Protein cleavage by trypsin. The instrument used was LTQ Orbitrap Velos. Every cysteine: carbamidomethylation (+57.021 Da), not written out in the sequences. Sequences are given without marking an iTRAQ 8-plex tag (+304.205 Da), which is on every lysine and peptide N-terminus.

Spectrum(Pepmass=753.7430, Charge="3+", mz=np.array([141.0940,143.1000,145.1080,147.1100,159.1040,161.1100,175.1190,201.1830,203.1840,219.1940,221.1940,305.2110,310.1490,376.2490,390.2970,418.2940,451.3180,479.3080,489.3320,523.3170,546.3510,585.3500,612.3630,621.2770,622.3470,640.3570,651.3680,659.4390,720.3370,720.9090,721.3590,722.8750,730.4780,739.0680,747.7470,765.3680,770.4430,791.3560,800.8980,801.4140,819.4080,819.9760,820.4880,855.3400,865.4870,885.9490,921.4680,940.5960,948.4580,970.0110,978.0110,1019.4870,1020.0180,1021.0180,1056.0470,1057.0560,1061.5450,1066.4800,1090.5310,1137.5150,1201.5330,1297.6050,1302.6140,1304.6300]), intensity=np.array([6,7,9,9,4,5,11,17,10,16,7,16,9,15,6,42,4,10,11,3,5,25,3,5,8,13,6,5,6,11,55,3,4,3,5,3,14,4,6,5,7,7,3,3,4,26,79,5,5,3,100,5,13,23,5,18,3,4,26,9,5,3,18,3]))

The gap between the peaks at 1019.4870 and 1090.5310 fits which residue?
The step is 71.0440; alanine (A) has residue mass 71.0371 and matches it.

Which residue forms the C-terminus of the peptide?
Arginine [R].

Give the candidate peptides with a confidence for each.
IAGIAARPDAAEVVTCQGR - 0.99

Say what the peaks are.
175.12,y1
305.21,whole tag
390.30,a1
418.29,b1
479.31,b7++
489.33,b2
546.35,b3
585.35,b9++
612.36,b10-NH3++
621.28,y5
659.44,b4
720.34,y6
720.91,b12++
730.48,b5
747.75,precursor-H2O+++
765.37,y14++
770.44,b13++
800.90,y15++
801.41,y7-H2O
819.41,y7
819.98,b14++
885.95,y17++
921.47,y18++
940.60,b7-NH3
948.46,y8
1019.49,y9
1090.53,y10
1302.61,y12

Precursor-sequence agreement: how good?
Theory gives m/z 753.7442; the error is then -1.6 ppm.

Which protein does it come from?
Coatomer subunit zeta (PTTT1_LOCUS42870, A0A8J9SEQ5), residues 49 to 67.

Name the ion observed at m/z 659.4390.
What appears at m/z 659.4390 is b4, namely the first 4 residues (IAGI), charge 1+.

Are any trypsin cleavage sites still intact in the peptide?
No, none.